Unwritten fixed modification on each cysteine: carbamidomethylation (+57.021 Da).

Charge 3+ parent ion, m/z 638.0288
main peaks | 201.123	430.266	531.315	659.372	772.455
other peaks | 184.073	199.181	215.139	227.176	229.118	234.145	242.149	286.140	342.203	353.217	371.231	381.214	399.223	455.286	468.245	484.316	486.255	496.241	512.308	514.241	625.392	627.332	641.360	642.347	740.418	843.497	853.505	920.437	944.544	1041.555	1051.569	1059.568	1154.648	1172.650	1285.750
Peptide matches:
  DLN[Deamidated]GILLLDTALQTPVSK: 99%
Theoretical neutral mass: 1911.0565 Da
Matched intensity: 84%
Taxon: Homo sapiens
Ion assignments: 201.123 a(2), 772.455 y(7), 430.266 y(4), 531.315 y(5), 659.372 y(6), 229.118 b(2), 1059.568 y(10), 843.497 y(8), 740.418 b(7), 1172.650 y(11), 944.544 y(9), 642.347 y(6)-NH3, 399.223 int. LN[Deamidated]GI, 286.140 int. LN[Deamidated]G, 234.145 y(2), 627.332 b(6), 199.181 int. IL-CO, 1041.555 y(10)-H2O, 1154.648 y(11)-H2O, 641.360 y(6)-H2O, 227.176 int. IL, 853.505 b(8), 242.149 int. LQ, 1051.569 b(10)-H2O, 496.241 b(5)-H2O, 342.203 int. LLD, 455.286 int. LLLD

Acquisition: Sample: Homo sapiens. The sample: run type: fraction series; material: cell lysate tryptic digest; method: 2D SCX-RP UHPLC-MS/MS, long gradients; fraction: SCX 10 mM salt step. Proteins were digested with trypsin. MS2 fragmentation method: HCD.